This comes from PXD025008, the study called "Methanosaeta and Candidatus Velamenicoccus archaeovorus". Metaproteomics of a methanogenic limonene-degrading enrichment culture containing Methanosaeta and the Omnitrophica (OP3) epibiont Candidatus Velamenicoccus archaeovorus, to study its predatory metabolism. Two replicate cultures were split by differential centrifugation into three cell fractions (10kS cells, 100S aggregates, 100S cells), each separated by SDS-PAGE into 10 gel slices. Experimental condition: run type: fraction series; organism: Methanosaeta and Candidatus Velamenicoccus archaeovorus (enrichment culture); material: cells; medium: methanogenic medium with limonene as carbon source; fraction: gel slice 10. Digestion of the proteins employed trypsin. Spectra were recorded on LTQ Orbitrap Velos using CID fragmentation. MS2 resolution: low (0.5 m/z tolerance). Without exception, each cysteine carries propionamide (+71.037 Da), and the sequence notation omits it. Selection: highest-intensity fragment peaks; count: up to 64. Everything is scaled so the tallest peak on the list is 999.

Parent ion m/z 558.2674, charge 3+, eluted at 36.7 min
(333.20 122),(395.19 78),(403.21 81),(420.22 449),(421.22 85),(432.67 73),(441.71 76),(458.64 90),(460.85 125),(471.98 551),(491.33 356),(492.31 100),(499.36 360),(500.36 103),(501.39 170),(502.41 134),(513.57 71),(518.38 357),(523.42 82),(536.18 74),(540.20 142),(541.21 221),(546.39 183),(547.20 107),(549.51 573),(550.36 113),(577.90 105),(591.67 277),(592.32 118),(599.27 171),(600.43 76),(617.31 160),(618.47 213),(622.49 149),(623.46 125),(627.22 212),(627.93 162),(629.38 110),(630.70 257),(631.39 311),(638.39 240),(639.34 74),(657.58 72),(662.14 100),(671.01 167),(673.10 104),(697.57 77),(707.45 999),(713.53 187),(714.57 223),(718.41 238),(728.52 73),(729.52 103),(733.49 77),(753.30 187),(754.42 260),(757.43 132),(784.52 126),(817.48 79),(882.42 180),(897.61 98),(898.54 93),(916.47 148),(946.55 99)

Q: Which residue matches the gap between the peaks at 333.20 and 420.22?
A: The gap equals 87.02 and corresponds to serine (S), which has a residue mass of 87.03.

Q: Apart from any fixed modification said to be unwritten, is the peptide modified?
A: No, none.

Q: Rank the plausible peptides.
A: KDSGLGAQYDFASASR - 0.99

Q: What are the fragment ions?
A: 333.20 (y3), 420.22 (y4), 491.33 (y5), 638.39 (y6), 753.30 (y7), 916.47 (y8), 501.39 (b5), 629.38 (b7), 757.43 (b8), 460.85 (b9++), 518.38 (b10++), 671.01 (b13++), 403.21 (y4-NH3), 697.57 (b14-H2O++), 421.22 (y4 isotope), 492.31 (y5 isotope), 639.34 (y6 isotope)